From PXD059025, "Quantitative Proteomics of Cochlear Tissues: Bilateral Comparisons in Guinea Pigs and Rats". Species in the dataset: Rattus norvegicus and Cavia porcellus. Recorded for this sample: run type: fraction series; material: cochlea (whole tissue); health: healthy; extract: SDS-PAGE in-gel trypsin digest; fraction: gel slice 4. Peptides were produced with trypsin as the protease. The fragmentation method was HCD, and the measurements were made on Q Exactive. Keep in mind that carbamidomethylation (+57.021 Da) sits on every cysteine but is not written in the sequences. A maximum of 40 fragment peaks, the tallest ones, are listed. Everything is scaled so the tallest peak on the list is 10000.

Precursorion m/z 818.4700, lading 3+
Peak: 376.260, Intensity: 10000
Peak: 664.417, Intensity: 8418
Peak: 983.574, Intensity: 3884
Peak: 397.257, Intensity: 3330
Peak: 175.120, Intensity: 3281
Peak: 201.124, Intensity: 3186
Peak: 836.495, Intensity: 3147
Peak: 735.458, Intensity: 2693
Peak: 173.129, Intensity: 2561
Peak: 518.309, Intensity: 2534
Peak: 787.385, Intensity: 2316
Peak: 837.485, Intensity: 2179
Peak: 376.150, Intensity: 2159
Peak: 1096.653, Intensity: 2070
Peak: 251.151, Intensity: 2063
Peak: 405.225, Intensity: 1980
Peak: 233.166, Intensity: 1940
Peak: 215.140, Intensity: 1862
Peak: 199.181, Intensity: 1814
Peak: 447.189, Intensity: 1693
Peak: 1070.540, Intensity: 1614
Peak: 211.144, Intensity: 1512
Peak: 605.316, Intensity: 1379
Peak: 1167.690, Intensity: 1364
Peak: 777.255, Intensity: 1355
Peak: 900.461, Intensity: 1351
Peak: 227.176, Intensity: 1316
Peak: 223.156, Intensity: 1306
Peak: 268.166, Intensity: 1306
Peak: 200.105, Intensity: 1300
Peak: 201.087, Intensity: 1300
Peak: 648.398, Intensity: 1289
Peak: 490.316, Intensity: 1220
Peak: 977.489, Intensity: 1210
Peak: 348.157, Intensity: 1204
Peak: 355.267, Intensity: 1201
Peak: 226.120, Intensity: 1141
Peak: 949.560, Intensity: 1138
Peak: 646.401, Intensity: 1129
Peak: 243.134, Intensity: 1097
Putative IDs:
1) ASGQAQMLLSTVVALFTAPGLHLK - good
PTMs: none
Elemental formula: C111H185N29O31S
Precursor mass error: +15.1 ppm
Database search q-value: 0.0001
Protein's organism: Cavia porcellus
Precursor neutral mass: 2452.388 Da
Residues the ladder does not order: A1-L8, S10-V13, P19-L21, H22-K24
Peak assignments:
ion	m/z
y6	664.42
y9	983.57
y3	397.26
y8	836.50
y7	735.46
internal PGLHL	518.31
b8	787.39
y10	1096.65
internal PGLH	405.23
b11-H2O	1070.54
y11	1167.69
b9	900.46
internal PGL	268.17
internal APG	226.12